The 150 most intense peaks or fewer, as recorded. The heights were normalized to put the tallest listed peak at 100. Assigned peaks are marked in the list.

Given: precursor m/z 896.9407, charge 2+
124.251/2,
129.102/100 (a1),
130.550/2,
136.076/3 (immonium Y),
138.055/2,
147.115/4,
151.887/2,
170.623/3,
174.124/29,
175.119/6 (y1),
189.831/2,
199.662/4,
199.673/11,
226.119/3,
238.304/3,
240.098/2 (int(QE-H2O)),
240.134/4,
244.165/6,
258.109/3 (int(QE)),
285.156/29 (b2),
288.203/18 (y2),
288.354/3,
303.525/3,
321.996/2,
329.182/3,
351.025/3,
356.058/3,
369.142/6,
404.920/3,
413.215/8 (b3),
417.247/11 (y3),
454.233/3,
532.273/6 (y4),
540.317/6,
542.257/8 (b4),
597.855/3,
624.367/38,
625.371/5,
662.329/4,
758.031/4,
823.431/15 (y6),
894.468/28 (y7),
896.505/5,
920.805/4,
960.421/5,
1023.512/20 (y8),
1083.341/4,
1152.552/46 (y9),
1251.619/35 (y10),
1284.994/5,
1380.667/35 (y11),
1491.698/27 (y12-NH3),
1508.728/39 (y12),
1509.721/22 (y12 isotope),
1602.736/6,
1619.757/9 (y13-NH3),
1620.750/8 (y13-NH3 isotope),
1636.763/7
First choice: (+57.02)-VQQEVEEAYKDELR, moderate, 65%
Measured neutral mass: 1791.867 Da

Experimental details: The biological material was derived from Schistosoma mansoni. Sample conditions: material: esophageal fragment; time: adult, 45 days after mouse infection. Cleaved with trypsin.